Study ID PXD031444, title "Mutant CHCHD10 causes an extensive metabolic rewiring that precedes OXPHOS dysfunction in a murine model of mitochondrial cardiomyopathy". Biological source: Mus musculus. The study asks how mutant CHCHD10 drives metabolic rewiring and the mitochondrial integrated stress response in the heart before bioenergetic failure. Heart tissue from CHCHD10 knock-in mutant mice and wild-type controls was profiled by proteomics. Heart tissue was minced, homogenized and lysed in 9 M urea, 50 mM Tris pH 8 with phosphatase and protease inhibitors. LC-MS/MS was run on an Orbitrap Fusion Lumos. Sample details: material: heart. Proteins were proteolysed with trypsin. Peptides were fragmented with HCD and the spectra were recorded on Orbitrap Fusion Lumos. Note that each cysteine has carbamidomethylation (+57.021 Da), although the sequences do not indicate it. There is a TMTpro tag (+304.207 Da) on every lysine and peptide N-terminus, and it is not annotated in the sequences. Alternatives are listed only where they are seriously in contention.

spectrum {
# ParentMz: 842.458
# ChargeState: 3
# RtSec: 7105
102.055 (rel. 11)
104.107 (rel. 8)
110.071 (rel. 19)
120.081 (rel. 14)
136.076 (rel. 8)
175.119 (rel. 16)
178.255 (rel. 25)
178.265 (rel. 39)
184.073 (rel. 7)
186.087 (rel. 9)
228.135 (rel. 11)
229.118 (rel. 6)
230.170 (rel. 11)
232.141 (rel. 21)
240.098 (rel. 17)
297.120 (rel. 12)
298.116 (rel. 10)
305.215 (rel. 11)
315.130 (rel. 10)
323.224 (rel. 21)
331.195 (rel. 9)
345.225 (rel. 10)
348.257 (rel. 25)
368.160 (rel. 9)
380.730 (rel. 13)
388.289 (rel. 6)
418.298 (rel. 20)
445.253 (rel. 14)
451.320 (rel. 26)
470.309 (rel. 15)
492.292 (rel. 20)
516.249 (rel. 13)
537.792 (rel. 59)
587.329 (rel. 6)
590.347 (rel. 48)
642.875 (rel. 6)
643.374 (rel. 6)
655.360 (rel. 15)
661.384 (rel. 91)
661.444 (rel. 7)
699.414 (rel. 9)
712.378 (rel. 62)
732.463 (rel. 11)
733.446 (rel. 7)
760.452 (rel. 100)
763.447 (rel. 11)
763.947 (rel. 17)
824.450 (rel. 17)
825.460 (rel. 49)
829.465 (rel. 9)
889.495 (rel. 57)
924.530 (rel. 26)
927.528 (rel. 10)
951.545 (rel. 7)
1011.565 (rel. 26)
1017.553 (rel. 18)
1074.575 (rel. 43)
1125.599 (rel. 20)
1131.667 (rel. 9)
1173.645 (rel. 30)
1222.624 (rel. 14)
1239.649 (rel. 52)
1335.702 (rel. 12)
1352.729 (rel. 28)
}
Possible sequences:
1. LGDAVEQGVINNSVLGYFIGR (90%)
Mods: only the fixed ones
Elemental formula: C107[13C]7H182N28[15N]2O34
Calculated monoisotopic mass: 2524.3610 Da
Intensity explained: 66%
Bonds covered: 19 of 20
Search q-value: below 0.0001
Source protein: Glycine--tRNA ligase (Gars1, Q9CZD3)
Observed mass: 2524.352 Da
Order not shown by the fragments: G2-D3
Fragment assignments:
mz,ion
102.055,imm E
120.081,imm F
136.076,imm Y
175.119,y1
186.087,QG internal
228.135,IN internal
229.118,VE internal
232.141,y2
297.120,EQG-H2O internal
305.215,tag ion
315.130,EQG internal
345.225,y3
368.160,GYF internal
418.298,b1
492.292,y4
590.347,b3
643.374,b4-H2O
655.360,y5
661.384,b4
712.378,y6
760.452,b5
825.460,y7
889.495,b6
924.530,y8
1011.565,y9
1017.553,b7
1074.575,b8
1125.599,y10
1173.645,b9
1222.624,y11-NH3
1239.649,y11
1335.702,y12-NH3
1352.729,y12